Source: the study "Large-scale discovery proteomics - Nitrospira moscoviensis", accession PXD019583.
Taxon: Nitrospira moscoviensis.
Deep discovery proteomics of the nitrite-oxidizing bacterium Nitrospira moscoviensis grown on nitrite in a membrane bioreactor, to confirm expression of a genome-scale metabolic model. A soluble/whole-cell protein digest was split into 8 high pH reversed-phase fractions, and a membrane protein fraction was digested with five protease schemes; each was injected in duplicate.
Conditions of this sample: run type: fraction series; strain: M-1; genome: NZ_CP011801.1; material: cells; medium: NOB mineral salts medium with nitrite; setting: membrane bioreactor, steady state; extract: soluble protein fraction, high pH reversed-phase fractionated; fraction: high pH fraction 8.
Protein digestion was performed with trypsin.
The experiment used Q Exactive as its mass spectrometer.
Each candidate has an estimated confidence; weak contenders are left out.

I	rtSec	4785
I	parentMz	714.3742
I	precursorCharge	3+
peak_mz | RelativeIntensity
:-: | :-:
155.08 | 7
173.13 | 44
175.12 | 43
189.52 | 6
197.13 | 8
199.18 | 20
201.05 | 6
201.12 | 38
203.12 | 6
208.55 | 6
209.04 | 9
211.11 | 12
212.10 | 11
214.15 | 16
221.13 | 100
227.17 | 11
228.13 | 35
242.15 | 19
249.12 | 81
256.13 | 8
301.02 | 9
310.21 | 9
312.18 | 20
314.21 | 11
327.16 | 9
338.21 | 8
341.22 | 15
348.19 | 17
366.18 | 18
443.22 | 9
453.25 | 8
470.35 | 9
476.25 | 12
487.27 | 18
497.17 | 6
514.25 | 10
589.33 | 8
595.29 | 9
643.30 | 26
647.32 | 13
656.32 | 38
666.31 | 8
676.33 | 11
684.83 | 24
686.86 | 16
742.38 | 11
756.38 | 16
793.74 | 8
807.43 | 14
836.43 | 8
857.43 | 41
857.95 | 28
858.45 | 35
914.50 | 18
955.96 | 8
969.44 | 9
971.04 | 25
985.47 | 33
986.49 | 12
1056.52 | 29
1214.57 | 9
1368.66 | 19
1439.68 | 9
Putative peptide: TFVQILAGPGTAQTLEAMHR (high, 99%)
Mods: none; Calculated monoisotopic mass: 2140.1099 Da; Precursor error: -4.3 ppm; Intensity explained: 58%; Cleavages seen: 14 of 19; Protein: Bifunctional uridylyltransferase/uridylyl-removing enzyme (glnD, A0A0K2GAR8); Location: 413-432; Protein's organism: Nitrospira moscoviensis; Precursor neutral mass: 2140.101 Da; Stretches of unproven order: T1-F2, L6-A7, P9-T11, A12-Q13
Peak identities: y1 = 175.12; y2 = 312.18; y3 = 443.22; y4 = 514.25; y5 = 643.30; y6 = 756.38; y7 = 857.43; y9 = 1056.52; y12++ = 656.32; y13 = 1368.66; y13++ = 684.83; b2 = 249.12; b3 = 348.19; b4 = 476.25; b5 = 589.33; y12-H2O++ = 647.32; y13-NH3++ = 676.33; a2 = 221.13; internal GP = 155.08; internal IL-CO = 199.18; internal GPG = 212.10; internal QI-CO = 214.15; internal IL = 227.17; internal VQ = 228.13; internal QI = 242.15; internal PGT = 256.13; internal PGTA = 327.16; internal VQI = 341.22